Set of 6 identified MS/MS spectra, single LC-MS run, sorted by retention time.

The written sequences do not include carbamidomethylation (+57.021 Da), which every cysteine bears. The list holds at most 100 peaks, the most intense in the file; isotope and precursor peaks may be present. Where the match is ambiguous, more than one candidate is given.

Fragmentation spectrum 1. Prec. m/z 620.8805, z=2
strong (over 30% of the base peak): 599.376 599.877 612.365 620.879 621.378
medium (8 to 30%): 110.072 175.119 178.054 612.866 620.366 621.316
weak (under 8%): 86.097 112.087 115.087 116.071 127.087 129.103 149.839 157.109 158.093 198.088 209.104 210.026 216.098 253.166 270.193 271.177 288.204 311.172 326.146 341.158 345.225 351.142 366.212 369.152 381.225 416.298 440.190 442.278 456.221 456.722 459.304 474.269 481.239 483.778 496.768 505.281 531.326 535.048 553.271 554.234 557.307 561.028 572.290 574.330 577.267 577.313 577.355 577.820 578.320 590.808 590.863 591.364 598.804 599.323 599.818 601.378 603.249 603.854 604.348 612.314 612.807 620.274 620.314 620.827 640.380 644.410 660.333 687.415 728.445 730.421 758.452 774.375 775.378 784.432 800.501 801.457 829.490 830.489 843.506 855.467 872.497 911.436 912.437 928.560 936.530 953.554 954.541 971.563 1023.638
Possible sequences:
* IRQIEAK[Carbamyl]ALR, fairly high, 85%
Elemental formula: C53H97N19O15; Mass error: +4.3 ppm; Share of listed intensity explained: 39%; Backbone bonds with an ion: 6 of 9; Protein's organism: Candidatus Nitrospira
Peak identities: 86.10: immonium L/I | 112.09: immonium R-17 | 157.11: y1-18 | 158.09: y1-17 | 175.12: y1 | 253.17: b2-17 | 270.19: b2 | 271.18: y2-17 | 288.20: y2 | 381.23: b3-17 | 601.38: y5 | 612.37: p-17^2 | 612.87: p-17^2 iso1 | 620.88: p^2 | 621.38: p^2 iso1 | 640.38: b5 | 730.42: y6 | 843.51: y7 | 936.53: b8-17 | 953.55: b8 | 954.54: y8-17 | 971.56: y8

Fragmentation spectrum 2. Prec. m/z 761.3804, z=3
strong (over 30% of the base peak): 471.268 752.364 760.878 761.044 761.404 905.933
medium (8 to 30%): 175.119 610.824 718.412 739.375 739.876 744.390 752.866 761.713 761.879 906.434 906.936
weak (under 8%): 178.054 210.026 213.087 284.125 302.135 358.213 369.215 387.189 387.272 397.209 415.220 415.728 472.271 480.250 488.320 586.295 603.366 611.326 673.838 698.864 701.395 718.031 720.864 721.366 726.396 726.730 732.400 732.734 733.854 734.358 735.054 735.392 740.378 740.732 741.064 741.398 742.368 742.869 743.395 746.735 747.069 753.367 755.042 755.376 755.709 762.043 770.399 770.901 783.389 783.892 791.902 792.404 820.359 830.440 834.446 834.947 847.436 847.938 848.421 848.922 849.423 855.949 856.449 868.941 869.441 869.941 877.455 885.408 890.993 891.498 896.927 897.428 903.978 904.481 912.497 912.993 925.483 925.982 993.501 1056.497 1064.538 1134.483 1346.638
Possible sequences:
* EALQRAEEELARSPDDPQAR picked at isotope +1, fairly high, 90%
Elemental formula: C93H153N31O36; Share of listed intensity explained: 26%; Backbone bonds with an ion: 6 of 19; Protein's organism: Candidatus Nitrospira
Peak identities: 175.12: y1 | 471.27: y4 | 472.27: y4 iso1 | 586.30: y5 | 698.86: b12^2 | 718.03: y19^3 | 755.04: p-18^3 | 755.38: p-17^3 | 755.71: p-17^3 iso1 | 761.04: p^3 | 848.42: b15^2 | 848.92: b15^2 iso1 | 849.42: b15^2 iso2 | 885.41: y8 | 896.93: b16-18^2 | 897.43: b16-18^2 iso1 | 905.93: b16^2 | 906.43: b16^2 iso1 | 906.94: b16^2 iso2 | 1056.50: b9

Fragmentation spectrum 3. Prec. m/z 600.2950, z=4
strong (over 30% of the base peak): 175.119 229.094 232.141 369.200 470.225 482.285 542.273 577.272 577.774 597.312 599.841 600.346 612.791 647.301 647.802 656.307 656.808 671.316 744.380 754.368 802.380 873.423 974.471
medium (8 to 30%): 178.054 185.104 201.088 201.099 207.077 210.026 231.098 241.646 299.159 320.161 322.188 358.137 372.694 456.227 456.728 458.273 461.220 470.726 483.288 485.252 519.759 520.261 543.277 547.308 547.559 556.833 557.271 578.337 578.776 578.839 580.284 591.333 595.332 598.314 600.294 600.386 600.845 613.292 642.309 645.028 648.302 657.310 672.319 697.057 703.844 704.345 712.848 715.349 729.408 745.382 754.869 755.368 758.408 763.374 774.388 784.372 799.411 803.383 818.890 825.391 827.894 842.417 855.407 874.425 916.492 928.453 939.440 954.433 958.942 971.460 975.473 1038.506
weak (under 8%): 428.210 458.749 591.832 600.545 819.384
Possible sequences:
* [Carbamyl]-INRNSSSHVDASLTEFDLHGR, fairly high, 85%
Elemental formula: C99H156N34O36; Mass error: +3.6 ppm; Share of listed intensity explained: 64%; Backbone bonds with an ion: 15 of 20; Protein's organism: Candidatus Nitrospira
Peak identities: 175.12: y1 | 185.10: y3^2 | 231.10: int(TE) | 232.14: y2 | 241.65: y4^2 | 299.16: y5^2 | 369.20: y3 | 372.69: y6^2 | 428.21: y7-18^2 | 461.22: b8-18^2 | 470.23: b8^2 | 470.73: b8^2 iso1 | 482.29: y4 | 483.29: y4 iso1 | 519.76: b9^2 | 520.26: b9^2 iso1 | 577.27: b10^2 | 577.77: b10^2 iso1 | 580.28: y5-17 | 597.31: y5 | 598.31: y5 iso1 | 600.29: p^4 | 600.55: p^4 iso1 | 612.79: b11^2 | 613.29: b11^2 iso1 | 647.30: b12-18^2 | 647.80: b12-18^2 iso1 | 648.30: b12-18^2 iso2 | 656.31: b12^2 | 656.81: b12^2 iso1 | 657.31: b12^2 iso2 | 703.84: b13-18^2 | 704.35: b13-18^2 iso1 | 712.85: b13^2 | 715.35: b6 | 744.38: y6 | 745.38: y6 iso1 | 754.37: b14-18^2 | 754.87: b14-18^2 iso1 | 755.37: b14-18^2 iso2 | 763.37: b14^2 | 774.39: a7 | 784.37: b7-18 | 802.38: b7 | 803.38: b7 iso1 | 818.89: b15-18^2 | 819.38: b15-18^2 iso1 | 827.89: b15^2 | 842.42: y15^2 | 855.41: y7-18 | 873.42: y7 | 874.43: y7 iso1 | 939.44: b8 | 958.94: b17^2 | 974.47: y8 | 975.47: y8 iso1 | 1038.51: b9

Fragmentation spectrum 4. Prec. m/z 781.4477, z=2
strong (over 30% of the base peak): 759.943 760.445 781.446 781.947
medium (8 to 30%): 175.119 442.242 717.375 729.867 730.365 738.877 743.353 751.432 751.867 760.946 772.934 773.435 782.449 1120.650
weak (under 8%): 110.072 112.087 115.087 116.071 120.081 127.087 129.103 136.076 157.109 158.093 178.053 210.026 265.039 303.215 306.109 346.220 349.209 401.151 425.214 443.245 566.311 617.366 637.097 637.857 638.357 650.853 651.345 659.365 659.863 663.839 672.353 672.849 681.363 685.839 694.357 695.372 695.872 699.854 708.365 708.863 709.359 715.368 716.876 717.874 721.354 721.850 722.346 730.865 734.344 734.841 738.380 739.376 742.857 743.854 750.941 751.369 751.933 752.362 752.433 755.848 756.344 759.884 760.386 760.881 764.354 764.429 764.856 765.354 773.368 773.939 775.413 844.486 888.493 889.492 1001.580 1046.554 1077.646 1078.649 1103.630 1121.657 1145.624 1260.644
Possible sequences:
* RAVDYAVLLGSK[Carbamyl]AR, fairly high, 90%
Elemental formula: C68H116N22O20; Mass error: +4.6 ppm; Share of listed intensity explained: 46%; Backbone bonds with an ion: 6 of 13; Protein's organism: Candidatus Nitrospira
Peak identities: 112.09: immonium R-17 | 136.08: immonium Y | 157.11: y1-18 | 158.09: y1-17 | 175.12: y1 | 425.21: b4-17 | 442.24: b4 | 443.25: b4 iso1 | 659.37: y12-17^2 | 659.86: y12-17^2 iso1 | 772.93: p-17^2 | 773.44: p-17^2 iso1 | 773.94: p-17^2 iso2 | 775.41: b7 | 781.45: p^2 | 781.95: p^2 iso1 | 782.45: p^2 iso2 | 888.49: b8 | 889.49: b8 iso1 | 1001.58: b9 | 1103.63: y10-17 | 1120.65: y10 | 1121.66: y10 iso1 | 1145.62: b11

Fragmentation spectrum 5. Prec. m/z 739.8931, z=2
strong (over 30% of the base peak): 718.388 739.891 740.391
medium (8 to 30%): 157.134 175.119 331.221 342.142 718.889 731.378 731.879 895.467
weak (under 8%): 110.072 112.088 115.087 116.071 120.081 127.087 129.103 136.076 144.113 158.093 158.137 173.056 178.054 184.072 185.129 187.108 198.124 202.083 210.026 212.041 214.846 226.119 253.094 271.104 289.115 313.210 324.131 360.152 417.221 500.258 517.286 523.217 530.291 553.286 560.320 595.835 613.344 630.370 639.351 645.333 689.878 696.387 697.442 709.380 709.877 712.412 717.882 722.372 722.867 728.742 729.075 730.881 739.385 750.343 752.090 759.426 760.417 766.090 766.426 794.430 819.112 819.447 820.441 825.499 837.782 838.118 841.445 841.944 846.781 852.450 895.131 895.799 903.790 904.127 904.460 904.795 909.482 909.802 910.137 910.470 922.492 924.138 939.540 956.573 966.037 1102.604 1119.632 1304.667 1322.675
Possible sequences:
* [Carbamyl]-GTSAYNLVLGERR, fairly high, 90%
Elemental formula: C62H103N21O21; Mass error: +5.3 ppm; Share of listed intensity explained: 56%; Backbone bonds with an ion: 10 of 12
Peak identities: 112.09: immonium R-17 | 136.08: immonium Y | 158.09: y1-17 | 175.12: y1 | 184.07: b2-18 | 202.08: b2 | 271.10: b3-18 | 289.12: b3 | 313.21: y2-18 | 331.22: y2 | 342.14: b4-18 | 360.15: b4 | 500.26: y4-17 | 517.29: y4 | 523.22: b5 | 560.32: y9^2 | 595.84: y10^2 | 613.34: y5-17 | 630.37: y5 | 639.35: y11^2 | 689.88: y12^2 | 712.41: y6-17 | 730.88: p-18^2 | 731.38: p-17^2 | 731.88: p-17^2 iso1 | 739.89: p^2 | 740.39: p^2 iso1 | 750.34: b7 | 825.50: y7-17 | 939.54: y8-17 | 956.57: y8 | 1102.60: y9-17 | 1119.63: y9 | 1304.67: b12

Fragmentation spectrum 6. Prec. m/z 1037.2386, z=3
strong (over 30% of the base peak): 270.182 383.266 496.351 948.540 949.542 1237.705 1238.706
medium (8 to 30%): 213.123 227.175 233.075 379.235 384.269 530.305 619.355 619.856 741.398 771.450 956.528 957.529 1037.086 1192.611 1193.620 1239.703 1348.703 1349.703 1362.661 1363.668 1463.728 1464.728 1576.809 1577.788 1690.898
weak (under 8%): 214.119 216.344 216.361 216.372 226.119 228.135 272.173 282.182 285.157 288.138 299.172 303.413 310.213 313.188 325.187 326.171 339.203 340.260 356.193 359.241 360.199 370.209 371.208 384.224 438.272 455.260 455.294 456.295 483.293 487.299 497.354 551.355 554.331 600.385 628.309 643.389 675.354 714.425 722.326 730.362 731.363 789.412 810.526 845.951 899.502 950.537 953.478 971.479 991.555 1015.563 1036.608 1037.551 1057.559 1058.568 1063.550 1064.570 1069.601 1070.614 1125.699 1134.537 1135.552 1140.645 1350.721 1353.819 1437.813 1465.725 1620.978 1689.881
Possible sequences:
* LAWAGEITEYLDPIVSLPAIGQGALGIQGR picked at isotope +1, high, 99%
Elemental formula: C142H226N36O42; Share of listed intensity explained: 36%; Backbone bonds with an ion: 17 of 29; Protein's organism: Candidatus Nitrospira
Peak identities: 282.18: int(LPA) | 299.17: int(IGQ) | 310.21: int(PIV) | 326.17: int(LDP) | 339.20: int(PAIG) | 356.19: int(IGQG) | 360.20: y3 | 370.21: int(AIGQ) | 371.21: b3 | 530.31: y5 | 619.36: y13^2 | 619.86: y13^2 iso1 | 628.31: b6 | 643.39: y6 | 714.43: y7 | 741.40: b7 | 771.45: y8 | 899.50: y9 | 953.48: b9-18 | 956.53: y10 | 957.53: y10 iso1 | 971.48: b9 | 1069.60: y11 | 1134.54: b10 | 1140.65: y12 | 1237.71: y13 | 1238.71: y13 iso1 | 1239.70: y13 iso2 | 1362.66: b12 | 1363.67: b12 iso1 | 1437.81: y15

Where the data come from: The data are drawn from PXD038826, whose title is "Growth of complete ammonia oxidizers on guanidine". The sample material stems from Candidatus Nitrospira inopinata. Cells lysed in urea/thiourea, reduced with DTT, alkylated with iodoacetamide, trypsin digested, desalted on C18 ZipTips; nanoLC-MS on Q Exactive HF, Orbitrap MS 350-1550 m/z at 120,000 resolution. The enzyme used for digestion was trypsin. Note that the data were acquired on Q Exactive HF with HCD fragmentation.